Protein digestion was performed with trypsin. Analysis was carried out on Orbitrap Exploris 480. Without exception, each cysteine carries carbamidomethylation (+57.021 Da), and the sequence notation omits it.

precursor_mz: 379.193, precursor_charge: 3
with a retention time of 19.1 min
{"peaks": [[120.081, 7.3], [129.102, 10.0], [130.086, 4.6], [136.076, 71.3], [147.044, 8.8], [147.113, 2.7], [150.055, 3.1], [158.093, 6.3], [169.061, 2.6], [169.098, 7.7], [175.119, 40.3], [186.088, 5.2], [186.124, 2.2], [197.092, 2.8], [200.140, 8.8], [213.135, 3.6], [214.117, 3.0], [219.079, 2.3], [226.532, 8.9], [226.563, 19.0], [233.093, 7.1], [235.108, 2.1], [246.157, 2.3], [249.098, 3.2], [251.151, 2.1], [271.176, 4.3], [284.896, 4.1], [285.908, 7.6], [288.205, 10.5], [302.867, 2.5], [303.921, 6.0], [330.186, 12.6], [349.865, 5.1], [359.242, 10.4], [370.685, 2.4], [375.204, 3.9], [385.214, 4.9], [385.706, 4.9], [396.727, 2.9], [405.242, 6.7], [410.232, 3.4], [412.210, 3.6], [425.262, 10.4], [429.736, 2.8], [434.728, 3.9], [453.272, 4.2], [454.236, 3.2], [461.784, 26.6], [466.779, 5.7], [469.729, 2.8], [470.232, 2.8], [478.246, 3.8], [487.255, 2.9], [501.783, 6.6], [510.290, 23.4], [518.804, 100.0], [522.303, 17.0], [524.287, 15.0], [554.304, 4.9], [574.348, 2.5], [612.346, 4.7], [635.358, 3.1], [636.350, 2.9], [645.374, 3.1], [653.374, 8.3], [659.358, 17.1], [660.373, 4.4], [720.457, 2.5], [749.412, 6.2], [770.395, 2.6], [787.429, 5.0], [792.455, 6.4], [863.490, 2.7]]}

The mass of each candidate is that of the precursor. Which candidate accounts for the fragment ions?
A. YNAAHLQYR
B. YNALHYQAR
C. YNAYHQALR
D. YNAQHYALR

D, i.e. YNAQHYALR. Per candidate, the matched b and y ions number 3 for A, 4 for B, 5 for C and 8 for D.

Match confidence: very high
Annotated peaks:
136.076: imm(Y)
158.093: y1-NH3
175.119: y1
271.176: y2-NH3
288.205: y2
330.186: y5++
359.242: y3
385.706: y6-NH3++
429.736: y7++
478.246: y8-NH3++
522.303: y4
659.358: y5
770.395: y6-NH3
787.429: y6